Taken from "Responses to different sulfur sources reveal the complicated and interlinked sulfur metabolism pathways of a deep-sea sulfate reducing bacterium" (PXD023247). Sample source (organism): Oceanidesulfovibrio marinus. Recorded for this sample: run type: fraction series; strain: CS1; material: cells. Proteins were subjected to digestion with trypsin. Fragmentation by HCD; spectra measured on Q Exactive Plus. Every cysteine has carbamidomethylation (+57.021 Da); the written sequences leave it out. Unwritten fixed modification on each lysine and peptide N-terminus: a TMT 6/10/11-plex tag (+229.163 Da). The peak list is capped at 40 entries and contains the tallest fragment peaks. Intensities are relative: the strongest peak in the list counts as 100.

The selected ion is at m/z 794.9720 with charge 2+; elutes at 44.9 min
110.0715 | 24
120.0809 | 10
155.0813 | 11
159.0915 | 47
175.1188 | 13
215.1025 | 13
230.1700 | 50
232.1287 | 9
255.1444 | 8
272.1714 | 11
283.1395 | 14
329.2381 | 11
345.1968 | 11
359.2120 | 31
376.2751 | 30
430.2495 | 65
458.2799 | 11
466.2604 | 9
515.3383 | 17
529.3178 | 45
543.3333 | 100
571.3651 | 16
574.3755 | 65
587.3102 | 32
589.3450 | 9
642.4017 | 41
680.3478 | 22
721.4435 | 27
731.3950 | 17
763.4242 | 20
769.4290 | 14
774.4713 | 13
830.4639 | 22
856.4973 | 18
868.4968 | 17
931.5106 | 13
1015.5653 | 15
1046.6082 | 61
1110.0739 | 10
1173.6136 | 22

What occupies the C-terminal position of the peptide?
Lysine (K)

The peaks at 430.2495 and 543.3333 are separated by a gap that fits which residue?
Observed 113.0838, residue mass 113.0841, matched to leucine or isoleucine (L/I).

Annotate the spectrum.
immonium F 120.0809 | intact tag 230.1700 | b1+ 359.2120 | y1+ 376.2751 | b2+ 430.2495 | a3+ 515.3383 | b3+ 543.3333 | y3+ 574.3755 | y4+ 721.4435 | b5+ 769.4290 | b6+ 868.4968 | b7+ 1015.5653 | y7+ 1046.6082

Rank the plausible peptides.
EALPEVFPTK (0.99)
Probable second peptide in the scan: DIAIVDTPGTNTLLAHHQEVTEGFIPR [z=4] - y1+ 175.1188 | y2+ 272.1714 | b2+ 458.2799 | b3+ 529.3178 | y5+ 589.3450 | b4+ 642.4017 | b6+ 856.4973